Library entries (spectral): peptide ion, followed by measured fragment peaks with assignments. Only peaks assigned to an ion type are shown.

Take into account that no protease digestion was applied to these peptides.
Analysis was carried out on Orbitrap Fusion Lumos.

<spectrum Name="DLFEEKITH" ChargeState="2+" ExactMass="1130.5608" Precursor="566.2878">
<msms>
<peak x="110.071" ab="5.6" annotation="imm(H)"/>
<peak x="120.080" ab="19.6" annotation="imm(F)"/>
<peak x="156.076" ab="18.1" annotation="y1"/>
<peak x="201.123" ab="48.2" annotation="a2"/>
<peak x="229.117" ab="18.4" annotation="b2"/>
<peak x="239.113" ab="2.4" annotation="y2-H2O"/>
<peak x="240.133" ab="2.5" annotation="int(EK-H2O)"/>
<peak x="249.122" ab="4.3" annotation="int(FE-CO)"/>
<peak x="257.123" ab="10.5" annotation="y2"/>
<peak x="258.143" ab="1.2" annotation="int(EK)"/>
<peak x="277.117" ab="6.7" annotation="int(FE)"/>
<peak x="369.175" ab="1.2" annotation="int(EEK-H2O)"/>
<peak x="369.691" ab="2.5" annotation="y6-H2O(2+)"/>
<peak x="370.208" ab="5.1" annotation="y3"/>
<peak x="376.185" ab="4.9" annotation="b3"/>
<peak x="378.696" ab="1.4" annotation="y6(2+)"/>
<peak x="387.186" ab="1.3" annotation="int(EEK)"/>
<peak x="406.159" ab="3.7" annotation="int(FEE)"/>
<peak x="472.274" ab="2.6" annotation="int(EKIT)"/>
<peak x="498.302" ab="7.9" annotation="y4"/>
<peak x="500.268" ab="3.5" annotation="int(EEKI)"/>
<peak x="505.227" ab="1.8" annotation="b4"/>
<peak x="534.255" ab="2.9" annotation="int(FEEK)"/>
<peak x="557.778" ab="1.1" annotation="precursor-NH3(2+)"/>
<peak x="609.333" ab="4.2" annotation="y5-H2O"/>
<peak x="627.344" ab="18.0" annotation="y5"/>
<peak x="634.270" ab="2.1" annotation="b5"/>
<peak x="738.374" ab="8.3" annotation="y6-H2O"/>
<peak x="756.386" ab="33.3" annotation="y6"/>
<peak x="762.365" ab="1.9" annotation="b6"/>
<peak x="857.439" ab="2.7" annotation="b7-H2O"/>
<peak x="875.448" ab="7.2" annotation="b7"/>
<peak x="885.440" ab="8.4" annotation="y7-H2O"/>
<peak x="903.454" ab="100.0" annotation="y7"/>
<peak x="958.489" ab="3.3" annotation="b8-H2O"/>
<peak x="976.494" ab="7.8" annotation="b8"/>
<peak x="1016.536" ab="12.2" annotation="y8"/>
<peak x="1131.563" ab="57.4" annotation="precursor"/>
</msms>
</spectrum>
Estimated confidence: 99%